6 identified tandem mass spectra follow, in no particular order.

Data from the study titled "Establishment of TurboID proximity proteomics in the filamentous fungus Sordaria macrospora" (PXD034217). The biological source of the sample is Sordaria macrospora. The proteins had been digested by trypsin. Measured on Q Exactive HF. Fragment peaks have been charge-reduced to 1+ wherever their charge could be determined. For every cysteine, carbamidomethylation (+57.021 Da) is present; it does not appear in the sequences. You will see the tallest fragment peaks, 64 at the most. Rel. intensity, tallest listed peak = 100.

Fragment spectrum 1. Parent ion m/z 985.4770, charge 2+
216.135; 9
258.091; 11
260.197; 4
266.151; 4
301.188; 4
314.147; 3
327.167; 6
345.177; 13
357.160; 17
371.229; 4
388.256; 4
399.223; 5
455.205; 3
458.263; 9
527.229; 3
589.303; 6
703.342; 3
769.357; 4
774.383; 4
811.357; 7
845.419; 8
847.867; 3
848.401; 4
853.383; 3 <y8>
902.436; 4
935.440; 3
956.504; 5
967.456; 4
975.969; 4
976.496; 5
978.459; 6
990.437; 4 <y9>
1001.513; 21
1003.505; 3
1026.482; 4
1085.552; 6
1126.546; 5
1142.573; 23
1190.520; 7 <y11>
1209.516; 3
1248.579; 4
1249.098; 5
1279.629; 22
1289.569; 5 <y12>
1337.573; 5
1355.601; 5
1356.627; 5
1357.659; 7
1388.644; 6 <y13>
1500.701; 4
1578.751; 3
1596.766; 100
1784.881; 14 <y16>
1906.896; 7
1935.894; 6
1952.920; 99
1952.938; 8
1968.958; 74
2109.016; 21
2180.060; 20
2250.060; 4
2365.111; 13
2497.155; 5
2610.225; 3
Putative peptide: GQPWLVVAEHNYGEGSAR - 0.90
PTMs: none
Bond coverage: 6 of 17
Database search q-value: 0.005

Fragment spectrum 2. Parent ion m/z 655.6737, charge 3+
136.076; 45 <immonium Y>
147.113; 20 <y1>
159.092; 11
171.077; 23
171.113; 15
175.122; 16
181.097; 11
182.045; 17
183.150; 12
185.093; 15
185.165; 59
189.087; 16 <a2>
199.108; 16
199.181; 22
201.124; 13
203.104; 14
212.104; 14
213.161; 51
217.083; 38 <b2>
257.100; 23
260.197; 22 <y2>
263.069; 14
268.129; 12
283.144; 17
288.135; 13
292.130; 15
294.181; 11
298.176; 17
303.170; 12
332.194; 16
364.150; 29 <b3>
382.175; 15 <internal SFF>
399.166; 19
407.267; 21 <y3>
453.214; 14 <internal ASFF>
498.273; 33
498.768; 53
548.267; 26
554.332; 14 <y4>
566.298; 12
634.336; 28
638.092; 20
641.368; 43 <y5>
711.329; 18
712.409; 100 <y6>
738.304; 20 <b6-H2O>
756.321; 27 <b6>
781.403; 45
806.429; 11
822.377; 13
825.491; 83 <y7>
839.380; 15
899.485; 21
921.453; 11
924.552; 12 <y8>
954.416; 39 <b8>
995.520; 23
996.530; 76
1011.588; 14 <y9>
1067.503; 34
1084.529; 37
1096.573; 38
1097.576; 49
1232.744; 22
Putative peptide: TDFYQTPTSVIASFFLK - 0.99
PTMs: none
Bond coverage: 12 of 16
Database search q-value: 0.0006

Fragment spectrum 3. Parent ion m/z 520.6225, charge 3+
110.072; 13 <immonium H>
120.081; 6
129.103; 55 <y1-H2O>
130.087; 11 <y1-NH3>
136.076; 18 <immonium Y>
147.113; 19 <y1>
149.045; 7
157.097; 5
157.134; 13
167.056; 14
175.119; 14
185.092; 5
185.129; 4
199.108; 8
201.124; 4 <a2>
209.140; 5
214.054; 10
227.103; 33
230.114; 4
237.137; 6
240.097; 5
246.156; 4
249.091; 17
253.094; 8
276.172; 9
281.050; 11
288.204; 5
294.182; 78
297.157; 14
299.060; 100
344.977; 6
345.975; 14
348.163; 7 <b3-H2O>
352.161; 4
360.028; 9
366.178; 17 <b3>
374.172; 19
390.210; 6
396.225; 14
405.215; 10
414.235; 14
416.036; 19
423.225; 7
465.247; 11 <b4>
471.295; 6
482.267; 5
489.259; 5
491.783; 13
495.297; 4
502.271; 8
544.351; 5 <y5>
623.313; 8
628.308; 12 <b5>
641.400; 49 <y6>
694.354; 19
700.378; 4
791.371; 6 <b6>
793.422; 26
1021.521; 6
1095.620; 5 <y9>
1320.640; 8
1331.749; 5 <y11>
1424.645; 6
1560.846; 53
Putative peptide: LDHVYYKPAQVVK - 0.99
PTMs: none
Bond coverage: 8 of 12
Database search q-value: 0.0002

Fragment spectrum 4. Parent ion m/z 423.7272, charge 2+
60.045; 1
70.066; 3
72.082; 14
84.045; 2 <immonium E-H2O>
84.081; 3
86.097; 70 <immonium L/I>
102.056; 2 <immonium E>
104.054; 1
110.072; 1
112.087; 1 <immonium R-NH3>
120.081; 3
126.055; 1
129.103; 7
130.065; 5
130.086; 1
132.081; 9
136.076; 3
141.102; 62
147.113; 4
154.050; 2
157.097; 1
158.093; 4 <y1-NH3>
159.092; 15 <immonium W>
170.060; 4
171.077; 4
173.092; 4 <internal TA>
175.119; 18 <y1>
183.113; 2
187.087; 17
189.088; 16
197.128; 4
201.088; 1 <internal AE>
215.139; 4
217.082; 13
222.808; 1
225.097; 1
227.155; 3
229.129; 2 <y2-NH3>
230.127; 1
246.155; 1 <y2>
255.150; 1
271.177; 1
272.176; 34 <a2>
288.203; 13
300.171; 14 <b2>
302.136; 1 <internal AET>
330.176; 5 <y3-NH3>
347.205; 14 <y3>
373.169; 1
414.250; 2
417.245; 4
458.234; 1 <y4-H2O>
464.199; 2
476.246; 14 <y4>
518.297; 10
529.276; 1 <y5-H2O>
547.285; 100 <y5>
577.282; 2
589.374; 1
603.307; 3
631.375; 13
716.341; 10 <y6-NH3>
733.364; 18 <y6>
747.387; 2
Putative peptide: LWAETAR - 0.99
PTMs: none
Bond coverage: 6 of 6
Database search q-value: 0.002

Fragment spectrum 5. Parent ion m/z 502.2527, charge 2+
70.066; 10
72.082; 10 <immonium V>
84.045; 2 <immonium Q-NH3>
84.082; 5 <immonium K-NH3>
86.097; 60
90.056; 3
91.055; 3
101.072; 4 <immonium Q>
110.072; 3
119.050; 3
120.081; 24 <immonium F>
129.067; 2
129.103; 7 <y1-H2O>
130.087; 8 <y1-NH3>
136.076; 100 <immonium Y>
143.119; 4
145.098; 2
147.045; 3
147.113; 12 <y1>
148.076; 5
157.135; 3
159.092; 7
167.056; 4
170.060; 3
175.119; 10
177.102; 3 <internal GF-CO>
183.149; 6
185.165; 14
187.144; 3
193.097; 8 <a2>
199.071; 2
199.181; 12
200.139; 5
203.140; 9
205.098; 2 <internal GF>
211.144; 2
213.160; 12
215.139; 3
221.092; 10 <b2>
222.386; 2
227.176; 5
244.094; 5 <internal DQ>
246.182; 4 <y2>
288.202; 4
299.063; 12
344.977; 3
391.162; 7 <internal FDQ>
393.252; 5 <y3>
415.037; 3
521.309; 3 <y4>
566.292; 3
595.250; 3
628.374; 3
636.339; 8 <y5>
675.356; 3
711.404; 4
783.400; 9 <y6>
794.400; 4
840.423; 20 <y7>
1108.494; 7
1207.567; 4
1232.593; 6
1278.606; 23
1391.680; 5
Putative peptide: YGFDQFVK - 0.90
PTMs: none
Bond coverage: 7 of 7
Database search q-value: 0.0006

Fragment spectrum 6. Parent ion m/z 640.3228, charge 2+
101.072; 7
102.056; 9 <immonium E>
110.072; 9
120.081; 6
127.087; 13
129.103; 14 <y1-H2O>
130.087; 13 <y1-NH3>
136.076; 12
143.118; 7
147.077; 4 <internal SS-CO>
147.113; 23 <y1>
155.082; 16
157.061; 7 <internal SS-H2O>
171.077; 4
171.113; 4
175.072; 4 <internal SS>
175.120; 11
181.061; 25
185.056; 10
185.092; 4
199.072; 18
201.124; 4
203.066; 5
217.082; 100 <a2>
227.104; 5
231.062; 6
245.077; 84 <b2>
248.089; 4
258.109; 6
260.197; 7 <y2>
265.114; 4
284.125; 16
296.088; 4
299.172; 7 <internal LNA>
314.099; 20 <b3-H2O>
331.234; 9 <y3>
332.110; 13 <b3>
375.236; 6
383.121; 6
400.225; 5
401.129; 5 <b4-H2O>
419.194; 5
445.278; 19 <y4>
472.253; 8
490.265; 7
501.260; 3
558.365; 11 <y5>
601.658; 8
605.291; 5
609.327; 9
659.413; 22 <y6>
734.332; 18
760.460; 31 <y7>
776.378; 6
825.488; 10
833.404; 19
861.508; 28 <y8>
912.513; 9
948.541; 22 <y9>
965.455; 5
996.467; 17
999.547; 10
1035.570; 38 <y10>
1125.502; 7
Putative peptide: DESSTTTLNAIK - 0.99
PTMs: none
Bond coverage: 10 of 11
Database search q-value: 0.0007